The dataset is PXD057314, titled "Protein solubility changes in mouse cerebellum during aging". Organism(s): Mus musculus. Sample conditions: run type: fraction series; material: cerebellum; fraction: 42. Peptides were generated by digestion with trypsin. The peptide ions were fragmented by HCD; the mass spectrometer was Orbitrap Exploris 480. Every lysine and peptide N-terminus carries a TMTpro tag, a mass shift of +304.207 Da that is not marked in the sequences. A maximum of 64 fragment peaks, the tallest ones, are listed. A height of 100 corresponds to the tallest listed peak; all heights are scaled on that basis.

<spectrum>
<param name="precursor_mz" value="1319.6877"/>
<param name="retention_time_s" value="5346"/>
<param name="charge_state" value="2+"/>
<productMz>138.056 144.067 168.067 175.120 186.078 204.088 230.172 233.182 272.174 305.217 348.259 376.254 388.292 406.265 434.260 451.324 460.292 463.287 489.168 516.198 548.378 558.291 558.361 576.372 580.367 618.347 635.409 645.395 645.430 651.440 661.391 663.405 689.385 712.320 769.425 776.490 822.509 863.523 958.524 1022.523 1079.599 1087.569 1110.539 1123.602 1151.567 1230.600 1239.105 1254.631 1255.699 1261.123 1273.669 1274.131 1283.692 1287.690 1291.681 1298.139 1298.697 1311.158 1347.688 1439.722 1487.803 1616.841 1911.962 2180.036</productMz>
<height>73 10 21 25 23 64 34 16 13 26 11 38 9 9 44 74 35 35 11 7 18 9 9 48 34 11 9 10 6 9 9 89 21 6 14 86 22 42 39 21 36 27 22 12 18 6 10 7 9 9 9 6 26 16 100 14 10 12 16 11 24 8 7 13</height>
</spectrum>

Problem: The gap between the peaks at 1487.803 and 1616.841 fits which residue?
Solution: gap=129.038; residue=glutamate (E); residue mass=129.043

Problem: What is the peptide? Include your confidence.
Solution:
- ASLSPM[+15.9949]DEPVPDSESPVEK | 0.99

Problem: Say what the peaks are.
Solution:
1291.68,y9
663.41,b4
776.49,y4
451.32,y1
576.37,b3
863.52,y5
958.52,b7-CH4SO
376.25,b1
1079.60,y7
463.29,b2
580.37,y2
1087.57,b8-CH4SO
305.22,intact tag
1283.69,b10-CH4SO
1487.80,y11
1022.52,b7
548.38,a3
1151.57,b8
1347.69,b10
1287.69,prec-CH4SO(2+)
348.26,a1
489.17,internal PM[+15.9949]DE
645.40,b4-H2O
635.41,a4
1273.67,y9-H2O
558.36,b3-H2O
1616.84,y12
1911.96,y15-CH4SO
516.20,internal PDSES
1230.60,b9-H2O

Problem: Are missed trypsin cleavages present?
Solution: None were missed.

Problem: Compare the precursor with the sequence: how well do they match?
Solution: Error +10.1 ppm vs. calculated m/z 1319.6743.

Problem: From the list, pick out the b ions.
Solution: b1, b2, b3, b4, b7, b8 and b10.

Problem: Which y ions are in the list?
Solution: y1, y2, y4, y5, y7, y9, y11 and y12.